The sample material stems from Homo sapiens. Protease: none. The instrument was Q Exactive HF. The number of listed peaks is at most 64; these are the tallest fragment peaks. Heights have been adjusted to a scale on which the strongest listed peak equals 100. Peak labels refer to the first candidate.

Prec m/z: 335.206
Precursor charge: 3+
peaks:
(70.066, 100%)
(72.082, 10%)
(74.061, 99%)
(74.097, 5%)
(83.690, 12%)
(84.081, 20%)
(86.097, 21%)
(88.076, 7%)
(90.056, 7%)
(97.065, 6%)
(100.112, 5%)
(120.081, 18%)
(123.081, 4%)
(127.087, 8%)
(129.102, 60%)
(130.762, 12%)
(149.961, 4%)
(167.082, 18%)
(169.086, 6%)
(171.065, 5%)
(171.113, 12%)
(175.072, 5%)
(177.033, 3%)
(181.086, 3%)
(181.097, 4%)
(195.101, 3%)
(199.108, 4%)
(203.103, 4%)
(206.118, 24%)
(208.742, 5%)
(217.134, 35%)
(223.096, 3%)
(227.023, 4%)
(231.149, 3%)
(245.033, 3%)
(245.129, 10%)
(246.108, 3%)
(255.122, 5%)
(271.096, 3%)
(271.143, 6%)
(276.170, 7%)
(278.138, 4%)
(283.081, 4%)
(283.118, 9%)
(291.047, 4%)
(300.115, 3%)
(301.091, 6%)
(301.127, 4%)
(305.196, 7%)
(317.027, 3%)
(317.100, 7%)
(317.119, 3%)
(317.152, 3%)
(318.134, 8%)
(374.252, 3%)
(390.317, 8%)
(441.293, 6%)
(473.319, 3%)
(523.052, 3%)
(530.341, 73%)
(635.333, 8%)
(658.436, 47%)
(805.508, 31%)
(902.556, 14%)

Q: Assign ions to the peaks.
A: 90.056: y1 +A; 374.252: y3 +RK; 473.319: y4 +V; 530.341: y5 +G; 658.436: y6 +K; 805.508: y7 +F; 902.556: y8 +P; 199.108: b2 +TP; 181.097: b2-H2O; 74.061: a1; 171.113: a2; 217.134: PF-CO internal; 245.129: PF internal; 276.170: FK internal; 441.293: KGVR internal; 70.066: imm(P); 72.082: imm(V); 84.081: imm(K-NH3); 120.081: imm(F)

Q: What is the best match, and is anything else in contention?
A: TPFKGVRKA
Chance of being right: 0.99

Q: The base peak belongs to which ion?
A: At m/z 70.066 the ion is imm(P), which denotes the immonium ion of proline.

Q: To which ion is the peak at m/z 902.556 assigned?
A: m/z 902.556 represents y8, namely the last 8 residues (PFKGVRKA), charge 1+.

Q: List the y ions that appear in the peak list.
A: y1, y3, y4, y5, y6, y7 and y8.